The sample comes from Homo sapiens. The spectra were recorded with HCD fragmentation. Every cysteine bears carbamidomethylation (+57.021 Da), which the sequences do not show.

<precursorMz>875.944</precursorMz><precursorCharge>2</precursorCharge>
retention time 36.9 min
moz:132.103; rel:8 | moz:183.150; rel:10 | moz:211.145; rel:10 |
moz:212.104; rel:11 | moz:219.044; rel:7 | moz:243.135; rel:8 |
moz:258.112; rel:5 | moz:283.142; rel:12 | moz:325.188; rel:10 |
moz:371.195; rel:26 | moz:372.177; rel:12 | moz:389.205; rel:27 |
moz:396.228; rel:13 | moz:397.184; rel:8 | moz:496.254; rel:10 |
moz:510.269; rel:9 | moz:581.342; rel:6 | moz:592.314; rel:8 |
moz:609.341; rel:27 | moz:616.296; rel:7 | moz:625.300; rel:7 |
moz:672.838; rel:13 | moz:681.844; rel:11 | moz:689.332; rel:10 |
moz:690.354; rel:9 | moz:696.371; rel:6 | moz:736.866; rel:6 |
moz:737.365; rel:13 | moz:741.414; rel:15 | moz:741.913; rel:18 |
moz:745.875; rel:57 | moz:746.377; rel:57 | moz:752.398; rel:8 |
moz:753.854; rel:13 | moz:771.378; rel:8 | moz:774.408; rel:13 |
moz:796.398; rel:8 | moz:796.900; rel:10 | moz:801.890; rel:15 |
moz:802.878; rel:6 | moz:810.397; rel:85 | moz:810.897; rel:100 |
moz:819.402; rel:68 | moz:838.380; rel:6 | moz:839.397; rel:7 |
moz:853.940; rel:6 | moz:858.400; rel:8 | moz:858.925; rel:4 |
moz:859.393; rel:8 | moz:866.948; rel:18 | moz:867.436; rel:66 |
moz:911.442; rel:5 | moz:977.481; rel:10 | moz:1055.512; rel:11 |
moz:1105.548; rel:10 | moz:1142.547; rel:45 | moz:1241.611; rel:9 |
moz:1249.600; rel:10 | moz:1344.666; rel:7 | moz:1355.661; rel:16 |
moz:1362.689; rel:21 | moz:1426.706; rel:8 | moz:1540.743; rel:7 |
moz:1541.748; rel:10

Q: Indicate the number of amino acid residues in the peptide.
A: Its length is 17 residues.

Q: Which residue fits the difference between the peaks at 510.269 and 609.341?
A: Between the peaks lies a gap of 99.072, matching valine (V), for which the residue mass is 99.068.

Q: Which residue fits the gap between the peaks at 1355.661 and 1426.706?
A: Taking the difference yields 71.045, in agreement with alanine (A), residue mass 71.037.

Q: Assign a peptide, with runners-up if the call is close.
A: IPNANVSGSHQGSIQEL, probability 0.99

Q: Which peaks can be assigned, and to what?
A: {"y1": 132.103, "a2": 183.150, "b2": 211.145, "internal-PN": 212.104, "y2-H2O": 243.135, "internal-QE": 258.112, "internal-PNA": 283.142, "b3": 325.188, "y3-H2O": 371.195, "y3-NH3": 372.177, "y3": 389.205, "b4": 396.228, "internal-PNAN": 397.184, "internal-PNANV": 496.254, "b5": 510.269, "a6": 581.342, "b6-NH3": 592.314, "b6": 609.341, "b13-H2O 2+": 616.296, "b13 2+": 625.300, "b14-H2O 2+": 672.838, "b14 2+": 681.844, "b7": 696.371, "b15-H2O 2+": 736.866, "b15-NH3 2+": 737.365, "b15 2+": 745.875, "b15 2+ 13C": 746.377, "y7": 774.408, "b16-NH3 2+": 801.890, "b16 2+": 810.397, "b16 2+ 13C": 810.897, "y16 2+": 819.402, "parent-NH3 2+": 867.436, "b10": 977.481, "y10": 1055.512, "b11": 1105.548, "y11": 1142.547, "y12": 1241.611, "b13": 1249.600, "b14-H2O": 1344.666, "y13": 1355.661, "b14": 1362.689, "y14": 1426.706, "y15": 1540.743, "y15 13C": 1541.748}

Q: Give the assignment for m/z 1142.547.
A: The ion observed at m/z 1142.547 is y11. It represents the last 11 residues (SGSHQGSIQEL), charge 1+.

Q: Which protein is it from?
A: A-type voltage-gated potassium channel KCND2 (KCND2, Q9NZV8), residues 540 to 556.

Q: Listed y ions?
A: y1, y3, y7, y10, y11, y12, y13, y14, y15 and y16.